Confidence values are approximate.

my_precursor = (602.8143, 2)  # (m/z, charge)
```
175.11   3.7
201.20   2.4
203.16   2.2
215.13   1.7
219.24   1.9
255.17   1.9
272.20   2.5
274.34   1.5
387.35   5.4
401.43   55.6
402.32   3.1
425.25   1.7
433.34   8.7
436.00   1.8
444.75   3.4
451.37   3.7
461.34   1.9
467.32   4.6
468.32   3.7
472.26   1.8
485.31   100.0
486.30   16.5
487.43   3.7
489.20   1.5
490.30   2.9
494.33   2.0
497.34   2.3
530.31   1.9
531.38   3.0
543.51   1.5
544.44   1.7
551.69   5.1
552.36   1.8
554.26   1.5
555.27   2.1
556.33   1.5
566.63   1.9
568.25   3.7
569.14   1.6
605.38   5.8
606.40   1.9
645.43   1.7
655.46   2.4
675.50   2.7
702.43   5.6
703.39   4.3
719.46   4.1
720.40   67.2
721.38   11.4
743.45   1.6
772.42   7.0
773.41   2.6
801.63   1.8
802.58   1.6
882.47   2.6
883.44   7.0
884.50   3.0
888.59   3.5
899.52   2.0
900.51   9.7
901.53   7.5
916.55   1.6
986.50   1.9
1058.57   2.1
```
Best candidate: (itraq8)-QGDDPVGGR
Probability: 99%
Modifications: an iTRAQ 8-plex tag on the N-terminus
Elemental formula: C42[13C]7H81N16[15N]O18
Monoisotopic mass: 1203.6151 Da
Mass error: -0.8 ppm
Matched intensity: 57%
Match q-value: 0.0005
Annotation: 175.11 (y1), 485.31 (y5), 772.42 (y8), 433.34 (b1), 490.30 (b2), 605.38 (b3), 720.40 (b4), 916.55 (b6), 272.20 (y3-NH3), 467.32 (y5-H2O), 702.43 (b4-H2O), 888.59 (a6), 486.30 (y5 13C), 606.40 (b3 13C), 721.38 (b4 13C), 773.41 (y8 13C)

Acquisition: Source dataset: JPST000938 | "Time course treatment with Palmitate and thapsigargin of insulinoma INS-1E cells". Organism: Rattus rattus. Recorded for this sample: material: INS-1E insulinoma cells; strain: INS-1E. Peptides were produced with trypsin as the protease. Instrument: LTQ Orbitrap Velos; fragmentation: CID. Fragment tolerance: 0.5 m/z.